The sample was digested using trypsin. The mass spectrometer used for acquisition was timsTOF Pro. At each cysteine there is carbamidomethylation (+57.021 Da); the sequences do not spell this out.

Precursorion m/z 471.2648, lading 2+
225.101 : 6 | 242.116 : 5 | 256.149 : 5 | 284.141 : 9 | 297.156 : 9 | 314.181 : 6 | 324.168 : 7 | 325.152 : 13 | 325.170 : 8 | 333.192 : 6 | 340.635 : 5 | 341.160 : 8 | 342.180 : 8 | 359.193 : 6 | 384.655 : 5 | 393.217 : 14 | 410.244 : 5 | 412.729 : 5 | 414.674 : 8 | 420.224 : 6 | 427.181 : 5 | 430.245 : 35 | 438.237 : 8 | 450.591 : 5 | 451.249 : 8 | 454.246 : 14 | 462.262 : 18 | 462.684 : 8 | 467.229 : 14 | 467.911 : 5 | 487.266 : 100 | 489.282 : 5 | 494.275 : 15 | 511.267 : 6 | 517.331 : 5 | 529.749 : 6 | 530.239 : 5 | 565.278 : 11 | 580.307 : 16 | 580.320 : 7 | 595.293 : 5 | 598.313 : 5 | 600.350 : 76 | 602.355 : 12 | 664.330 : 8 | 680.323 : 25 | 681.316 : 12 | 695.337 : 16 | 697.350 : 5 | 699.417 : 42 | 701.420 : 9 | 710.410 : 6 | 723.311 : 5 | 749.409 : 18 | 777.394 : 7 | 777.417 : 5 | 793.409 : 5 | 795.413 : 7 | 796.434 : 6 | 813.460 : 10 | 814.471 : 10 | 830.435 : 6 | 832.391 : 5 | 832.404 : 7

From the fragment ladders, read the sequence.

Precursor m/z 471.2648, charge 2+, neutral mass 940.515 Da.

y ladder, read from the C-terminal end, beginning with water plus a proton (19.018):
y2 333.192: +314.174 = a gap consistent with K + W
y3 430.245: +97.053 = P
y4 487.266: +57.021 = G
y5 600.350: +113.084 = L/I
y6 699.417: +99.067 = V
y7 813.460: +114.043 = N
From the end of the y ladder to the whole peptide (MH+): 128.06 = Q

Beginning at a proton (1.007), read the b ions from the N-terminus:
b 342.180: +341.173 = an open gap
b 795.413: +453.233 = an open gap
What remains between the final b ion and the whole peptide (MH+, less water)? 128.10 = K

Between the cleavages of b 795.413 and y 333.192, by the precursor mass: 186.08 = W

Assigned peptide QNVIGPWK, theoretical mass 940.513 Da. The ladders do not distinguish L from I.

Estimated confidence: very strong, 99%
Labelled peaks: b2-H2O at 225.101, int(PW) at 284.141, a3 at 314.181, b3-H2O at 324.168, b3-NH3 at 325.152, y2 at 333.192, int(GPW) at 341.160, b3 at 342.180, y3 at 430.245, b4-NH3 at 438.237, int(IGPW) at 454.246, p-H2O²⁺ at 462.262, y4 at 487.266, b5-H2O at 494.275, y5 at 600.350, y6 at 699.417, b7-H2O at 777.394, b7 at 795.413, y7-NH3 at 796.434, y7 at 813.460